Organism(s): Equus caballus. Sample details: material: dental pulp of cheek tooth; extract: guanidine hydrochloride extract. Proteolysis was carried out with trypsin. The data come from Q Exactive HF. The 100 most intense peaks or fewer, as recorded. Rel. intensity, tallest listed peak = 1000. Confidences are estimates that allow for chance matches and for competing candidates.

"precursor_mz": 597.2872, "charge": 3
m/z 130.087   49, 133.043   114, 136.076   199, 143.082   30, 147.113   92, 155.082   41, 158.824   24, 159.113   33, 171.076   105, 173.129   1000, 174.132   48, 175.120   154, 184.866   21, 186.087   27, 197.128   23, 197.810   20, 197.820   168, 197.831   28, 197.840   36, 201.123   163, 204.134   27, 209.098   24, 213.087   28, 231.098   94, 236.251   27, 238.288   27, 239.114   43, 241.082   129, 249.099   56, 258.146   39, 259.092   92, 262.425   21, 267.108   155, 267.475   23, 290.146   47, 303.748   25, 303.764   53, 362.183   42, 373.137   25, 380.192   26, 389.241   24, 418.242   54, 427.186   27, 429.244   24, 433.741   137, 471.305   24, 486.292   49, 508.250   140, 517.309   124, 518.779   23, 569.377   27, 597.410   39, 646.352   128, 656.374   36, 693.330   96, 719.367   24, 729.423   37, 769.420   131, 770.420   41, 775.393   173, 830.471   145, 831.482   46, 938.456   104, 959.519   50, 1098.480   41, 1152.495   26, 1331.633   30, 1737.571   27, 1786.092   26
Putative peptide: SLEEEDQETSRPLEK [99%]
Mods: none
Molecular formula: C73H120N20O32
Mass error: +1.1 ppm
Bond coverage: 8 of 14
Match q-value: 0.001
Species: Equus caballus
Stretches of unproven order: S1-L2, E5-Q7, S10-R11, L13-E14
Peak identities: 173.13: a2; 201.12: b2; 830.47: y7; 147.11: y1; 959.52: y8; 130.09: y1-17; 486.29: y4; 174.13: a2 13C; 831.48: y7 13C; 258.15: y2-18; 729.42: y6; 1331.63: y11; 373.14: internal EDQ; 389.24: y3
Likely co-fragmented peptide: HELQANC(cam)YEEVKDR [z=3] - 175.12: y1; 267.11: b2; 290.15: y2; 380.19: b3; 418.24: y3; 508.25: b4; 517.31: y4; 646.35: y5; 693.33: b6; 775.39: y6; 938.46: y7; 1098.48: y8